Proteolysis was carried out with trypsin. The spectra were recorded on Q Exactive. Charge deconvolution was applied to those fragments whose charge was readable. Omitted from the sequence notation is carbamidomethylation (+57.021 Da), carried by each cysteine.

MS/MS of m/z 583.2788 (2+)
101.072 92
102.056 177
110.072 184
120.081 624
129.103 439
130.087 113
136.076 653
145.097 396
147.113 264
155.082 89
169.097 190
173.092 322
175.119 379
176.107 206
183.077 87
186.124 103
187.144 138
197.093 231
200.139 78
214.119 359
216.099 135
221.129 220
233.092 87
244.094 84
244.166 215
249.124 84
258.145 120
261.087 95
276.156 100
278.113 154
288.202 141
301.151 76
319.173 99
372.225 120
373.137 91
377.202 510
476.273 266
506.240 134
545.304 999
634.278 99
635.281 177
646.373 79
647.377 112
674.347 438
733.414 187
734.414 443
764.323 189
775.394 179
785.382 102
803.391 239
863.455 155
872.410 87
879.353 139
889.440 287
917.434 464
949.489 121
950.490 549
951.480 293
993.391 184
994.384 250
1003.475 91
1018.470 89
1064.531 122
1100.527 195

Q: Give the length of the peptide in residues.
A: Length: 10 residues.

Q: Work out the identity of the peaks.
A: 545.304 -> y5, 120.081 -> immonium F, 917.434 -> y8, 674.347 -> y6, 175.119 -> y1, 803.391 -> y7, 221.129 -> a2, 102.056 -> immonium E, 785.382 -> y7-H2O, 373.137 -> internal NEE, 249.124 -> b2

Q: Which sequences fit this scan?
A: {"FTNEEPTTAR": "99%"}

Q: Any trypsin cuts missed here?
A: It has none.

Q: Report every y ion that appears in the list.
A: y1, y5, y6, y7 and y8.

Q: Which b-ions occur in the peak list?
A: b2.

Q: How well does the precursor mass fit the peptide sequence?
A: Against the calculated m/z of 583.2778, the error is +1.7 ppm.